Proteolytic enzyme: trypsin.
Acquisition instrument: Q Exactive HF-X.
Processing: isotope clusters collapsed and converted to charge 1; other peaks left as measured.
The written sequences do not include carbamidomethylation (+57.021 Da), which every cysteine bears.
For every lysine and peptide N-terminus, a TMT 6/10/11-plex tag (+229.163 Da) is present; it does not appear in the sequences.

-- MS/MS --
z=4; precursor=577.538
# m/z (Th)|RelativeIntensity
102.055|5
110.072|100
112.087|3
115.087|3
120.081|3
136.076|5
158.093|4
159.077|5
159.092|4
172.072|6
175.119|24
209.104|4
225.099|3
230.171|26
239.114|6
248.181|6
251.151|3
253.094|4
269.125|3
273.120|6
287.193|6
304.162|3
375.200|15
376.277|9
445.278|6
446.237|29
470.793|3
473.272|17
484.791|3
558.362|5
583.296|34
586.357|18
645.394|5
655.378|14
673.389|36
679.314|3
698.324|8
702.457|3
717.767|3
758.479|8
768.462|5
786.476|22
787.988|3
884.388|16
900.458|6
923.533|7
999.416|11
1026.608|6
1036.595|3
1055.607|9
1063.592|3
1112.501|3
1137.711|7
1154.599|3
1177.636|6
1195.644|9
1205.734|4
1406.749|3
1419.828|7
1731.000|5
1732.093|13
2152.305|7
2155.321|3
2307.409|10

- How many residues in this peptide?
  19 residues in total.

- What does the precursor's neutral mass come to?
  Neutral mass: 2306.123 Da; formula: (m/z − 1.00728) × 4.

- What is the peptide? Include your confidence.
  GWLSLHTGNLDGEDHAAER (99%)

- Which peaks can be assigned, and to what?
  immonium E (102.055), immonium H (110.072), immonium R-NH3 (112.087), y1-NH3 (158.093), int. TG (159.077), immonium W (159.092), int. GN (172.072), y1 (175.119), int. HA (209.104), int. DH-CO (225.099), whole tag (230.171), int. HT (239.114), int. LH (251.151), int. DH (253.094), int. TGN (273.120), b1 (287.193), y2 (304.162), y3 (375.200), a2 (445.278), y4 (446.237), b2 (473.272), a3 (558.362), y5 (583.296), b3 (586.357), a4 (645.394), b4-H2O (655.378), b4 (673.389), y6 (698.324), a5 (758.479), b5-H2O (768.462), b5 (786.476), y8 (884.388), b6 (923.533), y9 (999.416), b8-H2O (1063.592), y10 (1112.501), b9-H2O (1177.636), b9 (1195.644)

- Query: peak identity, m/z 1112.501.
  m/z 1112.501: y10, the last 10 residues (LDGEDHAAER), charge 1+.

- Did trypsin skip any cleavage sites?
  No.